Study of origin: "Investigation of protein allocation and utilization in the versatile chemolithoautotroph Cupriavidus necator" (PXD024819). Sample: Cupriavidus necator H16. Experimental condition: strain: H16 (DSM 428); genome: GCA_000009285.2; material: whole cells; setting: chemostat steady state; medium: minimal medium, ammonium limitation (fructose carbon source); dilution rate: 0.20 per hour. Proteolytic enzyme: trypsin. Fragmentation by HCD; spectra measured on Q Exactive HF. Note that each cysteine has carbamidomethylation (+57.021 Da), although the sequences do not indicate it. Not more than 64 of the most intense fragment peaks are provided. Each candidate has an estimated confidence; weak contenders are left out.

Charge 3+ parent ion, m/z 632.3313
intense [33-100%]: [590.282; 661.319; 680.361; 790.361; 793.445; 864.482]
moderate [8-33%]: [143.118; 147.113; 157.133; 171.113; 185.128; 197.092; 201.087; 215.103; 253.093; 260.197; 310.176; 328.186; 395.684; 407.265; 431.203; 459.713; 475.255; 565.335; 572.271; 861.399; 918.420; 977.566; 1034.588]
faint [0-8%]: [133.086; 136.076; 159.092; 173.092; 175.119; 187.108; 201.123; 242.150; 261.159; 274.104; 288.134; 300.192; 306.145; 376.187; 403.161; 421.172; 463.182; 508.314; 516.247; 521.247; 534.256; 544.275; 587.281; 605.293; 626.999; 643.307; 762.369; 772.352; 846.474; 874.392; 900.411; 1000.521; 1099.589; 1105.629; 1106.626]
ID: [+26.0157]-TSIFDAEAGIALDGTFIK, 0.90
Mass error: -0.2 ppm | Intensity explained: 85% | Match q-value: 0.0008 | Source protein: Glyceraldehyde-3-phosphate dehydrogenase (gapA, Q0K700) | Residues: 291-308 | Taxon: Cupriavidus necator | Neutral mass: 1893.972 Da
Fragment assignments:
mz,ion
864.482,y8+
793.445,y7+
680.361,y6+
790.361,b7+
590.282,b5+
661.319,b6+
565.335,y5+
918.420,b9+
328.186,b3+
215.103,b2+
143.118,GI-CO internal
147.113,y1+
1034.588,y10+
310.176,b3-H2O+
157.133,IA-CO internal
861.399,b8+
475.255,b4+
572.271,b5-H2O+
407.265,y3+
185.128,IA internal
171.113,GI internal
201.087,AE internal
977.566,y9+
260.197,y2+
197.092,b2-H2O+
643.307,b6-H2O+
900.411,b9-H2O+
242.150,AGI internal
463.182,FDAE internal
187.108,a2+
201.123,SI internal
772.352,b7-H2O+
421.172,DGTF internal
288.134,GTF-H2O internal
173.092,AE-CO internal
846.474,y8-H2O+
1106.626,y11+ isotope
1105.629,y11+
508.314,y4+
261.159,IF internal
306.145,GTF internal
274.104,DGT internal
376.187,IFD internal
300.192,a3+
762.369,a7+